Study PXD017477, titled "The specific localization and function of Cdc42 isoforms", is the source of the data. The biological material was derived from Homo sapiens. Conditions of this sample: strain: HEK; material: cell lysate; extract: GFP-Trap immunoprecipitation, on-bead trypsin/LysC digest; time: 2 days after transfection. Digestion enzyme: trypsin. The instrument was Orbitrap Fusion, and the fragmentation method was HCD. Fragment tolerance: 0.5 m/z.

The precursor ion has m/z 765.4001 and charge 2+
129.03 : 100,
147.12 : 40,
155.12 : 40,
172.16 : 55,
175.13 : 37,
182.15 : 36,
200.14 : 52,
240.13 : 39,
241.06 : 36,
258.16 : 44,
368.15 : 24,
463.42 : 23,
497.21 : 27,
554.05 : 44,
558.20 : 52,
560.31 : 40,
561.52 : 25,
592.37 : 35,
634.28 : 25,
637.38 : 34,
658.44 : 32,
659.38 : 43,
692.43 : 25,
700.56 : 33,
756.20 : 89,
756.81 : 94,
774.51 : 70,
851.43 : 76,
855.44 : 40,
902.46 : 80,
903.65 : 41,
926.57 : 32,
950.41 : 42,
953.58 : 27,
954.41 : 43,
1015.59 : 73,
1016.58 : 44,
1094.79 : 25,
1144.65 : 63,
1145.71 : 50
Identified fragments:
- 175.13: y1
- 240.13: b2-H2O
- 258.16: b2
- 368.15: b3-H2O
- 497.21: b4-H2O
- 560.31: y5
- 659.38: y6
- 756.20: p-H2O^2
- 774.51: y7
- 902.46: y8
- 903.65: y8 isotope
- 953.58: b8-NH3
- 1015.59: y9
- 1016.58: y9 isotope
- 1144.65: y10
- 1145.71: y10 isotope
Matches:
1) EQKELQDVGQSLR (prob. 99%)
Formula: C63H108N20O24
Theoretical neutral mass: 1528.7845 Da
Error: +0.7 ppm
Intensity explained: 43%
Cleavages seen: 8 of 12
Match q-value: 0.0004
Source protein: Spindle assembly abnormal protein 6 homolog (SASS6, Q6UVJ0)
Protein positions: 425-437
Precursor neutral mass: 1528.786 Da